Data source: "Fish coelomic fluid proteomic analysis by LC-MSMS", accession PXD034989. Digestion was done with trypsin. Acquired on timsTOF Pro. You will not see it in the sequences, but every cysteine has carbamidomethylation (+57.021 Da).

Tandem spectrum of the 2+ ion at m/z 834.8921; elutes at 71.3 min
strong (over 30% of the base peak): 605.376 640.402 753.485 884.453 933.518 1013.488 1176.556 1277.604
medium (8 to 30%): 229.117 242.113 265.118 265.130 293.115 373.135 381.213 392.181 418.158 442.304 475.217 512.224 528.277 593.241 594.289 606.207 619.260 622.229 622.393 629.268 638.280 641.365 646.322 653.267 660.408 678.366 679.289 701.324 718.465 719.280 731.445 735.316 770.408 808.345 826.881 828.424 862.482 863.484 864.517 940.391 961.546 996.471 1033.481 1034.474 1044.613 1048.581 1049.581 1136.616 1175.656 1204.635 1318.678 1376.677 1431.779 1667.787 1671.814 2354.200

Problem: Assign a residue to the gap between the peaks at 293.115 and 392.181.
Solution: The gap is 99.066, which matches valine (V), residue mass 99.068.

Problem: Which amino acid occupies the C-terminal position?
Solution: The residue is lysine (K).

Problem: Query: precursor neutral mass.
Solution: 1667.770 Da, where the mass equals 2 times (m/z − 1.00728).

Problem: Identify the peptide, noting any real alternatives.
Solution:
#1 EYVTYENEIFFSK (almost certain)

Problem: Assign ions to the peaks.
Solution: 1277.604 -> y10; 1013.488 -> y8; 884.453 -> y7; 1176.556 -> y9; 528.277 -> y4; 381.213 -> y3; 392.181 -> b3; 641.365 -> y5; 265.118 -> a2; 770.408 -> y6; 638.280 -> b5-H2O; 1376.677 -> y11; 475.217 -> b4-H2O; 373.135 -> ENE internal; 996.471 -> y8-NH3; 293.115 -> b2
Likely interfering peptide: YSNQEIAMATVTALR [z=2] - 660.408 -> y6; 731.445 -> y7; 862.482 -> y8; 933.518 -> y9